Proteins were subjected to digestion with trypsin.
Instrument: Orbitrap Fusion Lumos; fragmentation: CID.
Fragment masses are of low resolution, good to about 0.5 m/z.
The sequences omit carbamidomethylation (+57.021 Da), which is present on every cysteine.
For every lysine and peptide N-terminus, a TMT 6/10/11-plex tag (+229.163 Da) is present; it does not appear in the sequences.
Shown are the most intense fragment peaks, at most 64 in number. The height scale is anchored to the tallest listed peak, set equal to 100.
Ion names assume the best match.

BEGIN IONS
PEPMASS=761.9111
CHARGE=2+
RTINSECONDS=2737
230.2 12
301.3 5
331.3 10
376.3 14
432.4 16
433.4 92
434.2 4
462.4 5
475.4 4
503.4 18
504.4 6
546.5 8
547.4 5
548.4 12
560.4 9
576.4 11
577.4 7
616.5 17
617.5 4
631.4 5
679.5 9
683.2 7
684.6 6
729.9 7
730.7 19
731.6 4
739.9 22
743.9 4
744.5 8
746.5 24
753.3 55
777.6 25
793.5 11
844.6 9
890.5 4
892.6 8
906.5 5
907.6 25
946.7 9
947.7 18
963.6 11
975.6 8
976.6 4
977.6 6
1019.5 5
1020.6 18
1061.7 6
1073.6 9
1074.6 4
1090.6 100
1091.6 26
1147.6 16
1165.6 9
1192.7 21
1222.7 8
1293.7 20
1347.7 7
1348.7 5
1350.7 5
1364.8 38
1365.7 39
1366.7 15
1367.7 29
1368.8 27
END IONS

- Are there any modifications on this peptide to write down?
  No modifications to list.

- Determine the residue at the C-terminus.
  It is lysine (K).

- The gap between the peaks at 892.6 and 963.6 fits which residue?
  Gap 71.0: alanine (A), residue mass 71.0.

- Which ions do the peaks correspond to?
  y1 = 376.3 | y2 = 504.4 | y3 = 617.5 | y4 = 777.6 | y5 = 892.6 | y6 = 963.6 | y7 = 1091.6 | y7++ = 546.5 | y8 = 1222.7 | b1 = 301.3 | b2 = 432.4 | b3 = 560.4 | b4 = 631.4 | b5 = 746.5 | b6 = 906.5 | b7 = 1019.5 | b8 = 1147.6 | y6-NH3 = 946.7 | y7-H2O = 1073.6 | p-H2O++ = 753.3

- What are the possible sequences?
  1. AMQADCLQK [confident, 99%]

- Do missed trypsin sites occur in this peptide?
  No, none.